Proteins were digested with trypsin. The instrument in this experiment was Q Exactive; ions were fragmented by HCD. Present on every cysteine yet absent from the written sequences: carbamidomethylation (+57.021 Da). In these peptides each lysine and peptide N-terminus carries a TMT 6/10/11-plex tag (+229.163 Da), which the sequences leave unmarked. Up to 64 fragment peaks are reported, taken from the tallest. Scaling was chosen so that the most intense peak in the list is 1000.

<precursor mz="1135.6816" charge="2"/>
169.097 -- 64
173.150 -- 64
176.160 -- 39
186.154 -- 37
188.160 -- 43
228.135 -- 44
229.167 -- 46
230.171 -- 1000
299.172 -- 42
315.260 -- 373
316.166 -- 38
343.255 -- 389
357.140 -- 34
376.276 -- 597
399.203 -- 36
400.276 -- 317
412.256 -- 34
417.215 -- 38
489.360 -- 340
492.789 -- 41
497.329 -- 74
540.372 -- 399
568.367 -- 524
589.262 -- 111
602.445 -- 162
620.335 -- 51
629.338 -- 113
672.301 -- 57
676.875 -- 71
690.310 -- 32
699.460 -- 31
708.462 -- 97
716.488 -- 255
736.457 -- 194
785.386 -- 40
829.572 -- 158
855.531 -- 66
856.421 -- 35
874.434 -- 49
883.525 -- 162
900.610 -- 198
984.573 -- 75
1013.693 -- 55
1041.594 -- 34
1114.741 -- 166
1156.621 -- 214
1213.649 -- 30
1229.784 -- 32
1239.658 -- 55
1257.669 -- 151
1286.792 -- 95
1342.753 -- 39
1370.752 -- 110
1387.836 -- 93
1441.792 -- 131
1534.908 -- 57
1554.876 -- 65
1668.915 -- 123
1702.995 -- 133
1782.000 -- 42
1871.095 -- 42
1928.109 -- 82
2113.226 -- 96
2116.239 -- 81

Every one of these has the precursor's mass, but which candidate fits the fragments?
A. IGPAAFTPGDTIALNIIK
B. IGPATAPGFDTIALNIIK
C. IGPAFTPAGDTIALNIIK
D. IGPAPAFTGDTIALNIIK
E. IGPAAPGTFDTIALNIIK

D; IGPAPAFTGDTIALNIIK. For the b and y ions, the match counts are 26 for A, 24 for B, 26 for C, 29 for D and 26 for E.

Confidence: 99%
Marked peaks:
y1	376.28
y2	489.36
y3	602.45
y4	716.49
y5	829.57
y6	900.61
y7	1013.69
y8	1114.74
y10	1286.79
y11	1387.84
y12	1534.91
y14	1703.00
y16	1871.10
y17	1928.11
b1	343.26
b2	400.28
b3	497.33
b4	568.37
b6	736.46
b7	883.53
b8	984.57
b9	1041.59
b10	1156.62
b11	1257.67
b12	1370.75
b13	1441.79
b14	1554.88
b15	1668.92
b16	1782.00
y4-NH3	699.46
b11-H2O	1239.66
a1	315.26
a4	540.37
a6	708.46
a7	855.53
a12	1342.75
int PA	169.10
int LN	228.14
int ALN	299.17
int PAF	316.17
int IALN	412.26
int PAFT	417.22
int PAFTGD	589.26
tag ion	230.17